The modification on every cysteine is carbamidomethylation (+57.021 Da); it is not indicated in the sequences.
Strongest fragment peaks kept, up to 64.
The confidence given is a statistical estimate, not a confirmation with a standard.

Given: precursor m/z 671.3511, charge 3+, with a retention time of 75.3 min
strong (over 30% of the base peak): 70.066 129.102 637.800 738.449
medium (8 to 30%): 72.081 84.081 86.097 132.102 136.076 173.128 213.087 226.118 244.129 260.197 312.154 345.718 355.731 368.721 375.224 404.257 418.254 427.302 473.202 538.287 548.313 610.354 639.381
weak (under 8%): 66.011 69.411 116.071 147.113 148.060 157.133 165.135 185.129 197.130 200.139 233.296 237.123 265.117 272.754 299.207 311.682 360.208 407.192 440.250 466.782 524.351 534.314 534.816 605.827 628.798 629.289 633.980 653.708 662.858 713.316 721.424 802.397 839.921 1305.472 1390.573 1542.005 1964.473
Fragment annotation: y1 +L (132.102), y2 +K (260.197), y3 +D (375.224), y4 +Y (538.287), y6 +TY (802.397), y10 2+ (637.800), b3 +KGL (299.207), b4 +K (427.302), b5 +P (524.351), b6 +D (639.381), b7 +V (738.449), b8 2+ +P (418.254), b9 2+ +P (466.782), b10 2+ +Y (548.313), b11 2+ +D (605.827), y10-H2O 2+ (628.798), y10-NH3 2+ (629.289), b6-NH3 2+ (311.682), b7-NH3 (721.424), internal VP (197.130), internal PD (213.087), internal TY-CO (237.123), internal DK (244.129), internal TY (265.117), internal PDV (312.154), internal YDK (407.192), internal KPDV (440.250), internal PPYD (473.202), imm. P (70.066), imm. V (72.081), imm. K-NH3 (84.081), imm. L/I (86.097), imm. Y (136.076)
Best match: KGLKPDVPPYDTYYDKL
Confidence: confident
Formula: C95H142N20O28 | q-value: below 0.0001 | Protein match: Elongation factor 2 (CNAG_06840, J9VJJ6) | Location: 822-838 | Measured neutral mass: 2011.031 Da

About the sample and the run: Taxon: Cryptococcus neoformans VNI. Conditions of this sample: strain: clinical isolate 2807 (VNI); material: cytoplasmic protein extract of yeast cells; medium: minimal medium. The proteins were cleaved with trypsin. Mass spectrometer used: Q Exactive HF.